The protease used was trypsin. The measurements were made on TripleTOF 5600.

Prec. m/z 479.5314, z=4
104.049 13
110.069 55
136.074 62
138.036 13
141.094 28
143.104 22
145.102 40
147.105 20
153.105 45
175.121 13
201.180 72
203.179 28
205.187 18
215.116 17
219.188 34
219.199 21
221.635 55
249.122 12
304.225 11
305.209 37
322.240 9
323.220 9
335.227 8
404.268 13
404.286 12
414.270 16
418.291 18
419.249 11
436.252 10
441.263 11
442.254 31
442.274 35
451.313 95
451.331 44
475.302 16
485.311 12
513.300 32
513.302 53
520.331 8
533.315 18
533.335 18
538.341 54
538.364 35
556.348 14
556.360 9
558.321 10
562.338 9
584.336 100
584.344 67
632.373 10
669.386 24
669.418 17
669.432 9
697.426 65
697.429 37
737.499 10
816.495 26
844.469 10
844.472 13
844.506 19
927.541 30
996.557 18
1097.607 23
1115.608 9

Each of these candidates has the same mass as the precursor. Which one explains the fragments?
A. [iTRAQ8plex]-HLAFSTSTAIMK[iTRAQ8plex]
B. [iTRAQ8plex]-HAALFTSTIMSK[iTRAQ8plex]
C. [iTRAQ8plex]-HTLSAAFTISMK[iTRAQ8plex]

B

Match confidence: very strong
Labelled peaks:
| m/z | ion |
|---|---|
| 451.313 | y(1)+ |
| 584.344 | b(3)+ |
| 110.069 | imm. H |
| 221.635 | b(1)++ |
| 538.341 | y(2)+ |
| 513.302 | b(2)+ |
| 305.209 | cleaved tag |
| 697.429 | b(4)+ |
| 442.274 | b(1)+ |
| 442.254 | y(5)++ |
| 927.541 | b(6)-H2O+ |
| 816.495 | a(5)+ |
| 669.386 | y(3)+ |
| 844.506 | b(5)+ |
| 414.270 | a(1)+ |
| 556.348 | a(3)+ |
| 485.311 | a(2)+ |
| 558.321 | b(8)-H2O++ |
| 1115.608 | b(8)-H2O+ |
| 669.432 | a(4)+ |
| 520.331 | y(2)-H2O+ |